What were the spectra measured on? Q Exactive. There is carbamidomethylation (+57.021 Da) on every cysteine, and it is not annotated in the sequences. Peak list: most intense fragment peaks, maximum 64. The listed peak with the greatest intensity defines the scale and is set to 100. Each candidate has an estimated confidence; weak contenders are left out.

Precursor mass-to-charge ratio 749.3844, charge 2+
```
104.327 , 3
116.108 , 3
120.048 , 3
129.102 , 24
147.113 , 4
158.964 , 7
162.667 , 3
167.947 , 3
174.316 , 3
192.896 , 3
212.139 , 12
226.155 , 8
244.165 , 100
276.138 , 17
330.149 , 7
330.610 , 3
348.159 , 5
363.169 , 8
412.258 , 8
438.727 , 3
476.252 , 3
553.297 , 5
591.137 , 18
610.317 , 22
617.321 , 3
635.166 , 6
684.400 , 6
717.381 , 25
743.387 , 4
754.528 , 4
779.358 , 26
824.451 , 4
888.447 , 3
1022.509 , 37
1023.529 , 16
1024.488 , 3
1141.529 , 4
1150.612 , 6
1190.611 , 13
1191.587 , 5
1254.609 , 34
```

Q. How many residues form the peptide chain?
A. The peptide is 14 residues long.

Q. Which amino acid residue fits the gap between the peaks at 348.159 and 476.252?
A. The step is 128.093; lysine (K) has residue mass 128.095 and matches it.

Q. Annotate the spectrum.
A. 147.113 = y1; 244.165 = y2; 553.297 = y5; 610.317 = y6; 1022.509 = y10; 1150.612 = y11; 348.159 = b3; 476.252 = b4; 888.447 = b8; 1254.609 = b12; 129.102 = y1-H2O; 226.155 = y2-H2O; 330.149 = b3-H2O; 412.258 = b4-CH4SO; 824.451 = b8-CH4SO; 1190.611 = b12-CH4SO; 717.381 = precursor-CH4SO++; 276.138 = internal-M(ox)K; 363.169 = internal-SM(ox)K; 1023.529 = y10 iso1

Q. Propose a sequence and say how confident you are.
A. LSM(ox)KPLSDGPPDPK (prob. 0.99)

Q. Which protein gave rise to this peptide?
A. Brefeldin A-inhibited guanine nucleotide-exchange protein 1 (ARFGEF1, Q9Y6D6), residues 433 to 446.